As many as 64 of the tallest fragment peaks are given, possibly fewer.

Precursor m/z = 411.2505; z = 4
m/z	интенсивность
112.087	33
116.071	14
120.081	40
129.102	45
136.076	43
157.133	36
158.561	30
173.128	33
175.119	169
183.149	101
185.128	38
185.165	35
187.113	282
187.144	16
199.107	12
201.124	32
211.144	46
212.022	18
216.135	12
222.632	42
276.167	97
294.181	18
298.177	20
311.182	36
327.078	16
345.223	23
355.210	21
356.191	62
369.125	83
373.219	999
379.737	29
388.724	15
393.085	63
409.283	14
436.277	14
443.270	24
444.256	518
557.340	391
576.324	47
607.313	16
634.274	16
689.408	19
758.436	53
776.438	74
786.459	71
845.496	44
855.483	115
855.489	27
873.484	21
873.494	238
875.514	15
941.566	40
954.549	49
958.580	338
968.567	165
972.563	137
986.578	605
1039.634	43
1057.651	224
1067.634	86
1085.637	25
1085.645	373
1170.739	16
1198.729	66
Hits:
  RKQYPISLVLAPTR | 0.99
PTMs: none
Chemical formula: C75H128N22O19
Precursor mass error: +0.2 ppm
Intensity explained: 83%
Bond coverage: 9 of 13
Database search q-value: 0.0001
Measured neutral mass: 1640.973 Da
Labelled peaks: immonium R-NH3 = 112.087, immonium Y = 136.076, int LA-CO = 157.133, int IS-CO = 173.128, y1 = 175.119, int PI-CO = 183.149, int LA = 185.128, y3++ = 187.113, int PT = 199.107, int IS = 201.124, int PI = 211.144, y4++ = 222.632, y2 = 276.167, int PIS = 298.177, y3-H2O = 355.210, y3-NH3 = 356.191, y3 = 373.219, y4 = 444.256, y5 = 557.340, b4 = 576.324, b6 = 786.459, a7 = 845.496, b7-H2O = 855.483, b7 = 873.494, a8 = 958.580, b8-H2O = 968.567, b8 = 986.578, a9 = 1057.651, b9-H2O = 1067.634, b9 = 1085.645, a10 = 1170.739, b10 = 1198.729

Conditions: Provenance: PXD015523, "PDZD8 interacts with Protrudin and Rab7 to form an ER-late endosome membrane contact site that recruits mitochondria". The analysed material came from Homo sapiens. The sample: strain: HCT116; material: cells; treatment: DSP crosslinking; extract: immunoprecipitation, on-bead tryptic digest. Enzyme used for proteolysis: trypsin. Instrument = Q Exactive Plus. Where isotope peaks gave a fragment's charge, it was converted to its singly charged m/z.